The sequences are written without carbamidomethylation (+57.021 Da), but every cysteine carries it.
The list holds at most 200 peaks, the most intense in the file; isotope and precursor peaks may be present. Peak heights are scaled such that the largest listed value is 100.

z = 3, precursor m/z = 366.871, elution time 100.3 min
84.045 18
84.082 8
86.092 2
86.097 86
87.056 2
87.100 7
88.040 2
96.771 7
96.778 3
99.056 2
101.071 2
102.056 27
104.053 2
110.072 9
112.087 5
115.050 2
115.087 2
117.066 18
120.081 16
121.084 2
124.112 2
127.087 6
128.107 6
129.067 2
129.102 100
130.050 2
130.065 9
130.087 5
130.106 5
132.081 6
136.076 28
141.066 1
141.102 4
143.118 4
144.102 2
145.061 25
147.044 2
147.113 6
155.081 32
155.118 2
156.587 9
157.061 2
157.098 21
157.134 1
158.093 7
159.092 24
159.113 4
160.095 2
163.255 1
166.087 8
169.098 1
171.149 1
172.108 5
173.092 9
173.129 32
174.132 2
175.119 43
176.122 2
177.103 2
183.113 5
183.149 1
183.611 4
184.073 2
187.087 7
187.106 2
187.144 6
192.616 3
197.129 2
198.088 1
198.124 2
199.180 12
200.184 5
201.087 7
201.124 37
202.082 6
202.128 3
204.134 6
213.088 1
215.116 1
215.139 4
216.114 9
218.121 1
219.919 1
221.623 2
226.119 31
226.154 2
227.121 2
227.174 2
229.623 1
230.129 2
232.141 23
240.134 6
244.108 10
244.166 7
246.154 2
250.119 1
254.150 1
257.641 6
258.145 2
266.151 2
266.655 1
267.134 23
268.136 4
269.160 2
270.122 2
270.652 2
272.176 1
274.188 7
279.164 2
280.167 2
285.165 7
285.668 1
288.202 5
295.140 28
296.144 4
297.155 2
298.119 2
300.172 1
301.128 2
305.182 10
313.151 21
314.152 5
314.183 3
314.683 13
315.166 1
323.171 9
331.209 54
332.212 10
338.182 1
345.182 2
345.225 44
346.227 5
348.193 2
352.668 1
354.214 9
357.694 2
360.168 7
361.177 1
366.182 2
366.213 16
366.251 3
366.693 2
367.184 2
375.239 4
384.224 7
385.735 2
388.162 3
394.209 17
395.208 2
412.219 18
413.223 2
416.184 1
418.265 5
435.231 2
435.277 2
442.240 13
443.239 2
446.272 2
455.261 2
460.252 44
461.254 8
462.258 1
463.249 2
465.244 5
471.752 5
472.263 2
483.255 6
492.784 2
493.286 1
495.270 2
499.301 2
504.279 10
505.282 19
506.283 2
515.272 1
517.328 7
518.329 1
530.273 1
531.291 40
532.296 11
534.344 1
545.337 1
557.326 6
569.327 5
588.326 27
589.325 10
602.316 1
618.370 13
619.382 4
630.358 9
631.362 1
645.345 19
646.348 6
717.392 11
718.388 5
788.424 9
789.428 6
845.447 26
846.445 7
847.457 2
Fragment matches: imm E-H2O at 84.045, imm E at 102.056, imm R-NH3 at 112.087, a(2)+ at 129.102, b(2)+ at 157.098, y(1)-NH3+ at 158.093, y(1)+ at 175.119, y(1)+ 13C at 176.122, y(4)-H2O++ at 221.623, internal PGA at 226.119, a(3)+ at 226.154, internal PGA 13C at 227.121, internal ASV-H2O at 240.134, b(3)+ at 254.150, internal ASV at 258.145, y(5)++ at 266.151, y(5)++ 13C at 266.655, y(2)+ at 274.188, internal PGAS at 313.151, internal PGAS 13C at 314.152, y(3)-NH3+ at 314.183, internal GASV at 315.166, y(3)+ at 331.209, y(3)+ 13C at 332.212, internal PGASV at 412.219, internal PGASV 13C at 413.223, y(4)-H2O+ at 442.240, y(4)+ at 460.252, y(4)+ 13C at 461.254, y(4)+ 13C2 at 462.258, y(10)++ at 471.752, internal PGASVA at 483.255, y(5)+ at 531.291, y(5)+ 13C at 532.296, y(6)+ at 630.358, y(6)+ 13C at 631.362, y(7)+ at 717.392, y(8)+ at 788.424, y(8)+ 13C at 789.428, y(9)+ at 845.447, y(9)+ 13C at 846.445
Peptide call: GVPGASVAEGVR
Est. probability: 99%
Mods: none; Calculated mass: 1097.5829 Da; Intensity explained: 36%; Bond coverage: 10 of 11; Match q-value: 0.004; Measured neutral mass: 1097.591 Da; Residues the ladder does not order: G1-V2

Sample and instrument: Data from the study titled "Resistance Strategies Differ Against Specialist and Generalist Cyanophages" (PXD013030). Conditions of this sample: organism: Synechococcus; treatment: cyanophage infection. The protein sample was treated with trypsin for digestion. Instrument = Q Exactive; fragmentation = HCD.